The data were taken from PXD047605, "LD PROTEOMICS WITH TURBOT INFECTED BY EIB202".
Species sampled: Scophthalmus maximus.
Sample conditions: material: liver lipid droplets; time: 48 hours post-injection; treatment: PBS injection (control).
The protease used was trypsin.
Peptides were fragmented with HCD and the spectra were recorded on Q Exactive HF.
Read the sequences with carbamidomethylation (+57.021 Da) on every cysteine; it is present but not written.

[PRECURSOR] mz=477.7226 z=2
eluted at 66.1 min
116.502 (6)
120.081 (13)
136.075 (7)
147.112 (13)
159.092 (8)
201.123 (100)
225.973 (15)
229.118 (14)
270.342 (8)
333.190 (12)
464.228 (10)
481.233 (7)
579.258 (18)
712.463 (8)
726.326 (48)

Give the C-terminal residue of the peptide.
Lysine (K)

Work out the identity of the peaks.
y1+ at 147.112, y2+ at 333.190, y3+ at 464.228, y4+ at 579.258, y5+ at 726.326, b2+ at 229.118, a2+ at 201.123, imm F at 120.081, imm W at 159.092

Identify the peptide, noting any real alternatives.
DLFDMWK - confident

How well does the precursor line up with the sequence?
Calculation gives m/z 477.7231, hence an error of -1.1 ppm.

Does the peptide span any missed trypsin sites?
None were missed.

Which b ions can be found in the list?
b2.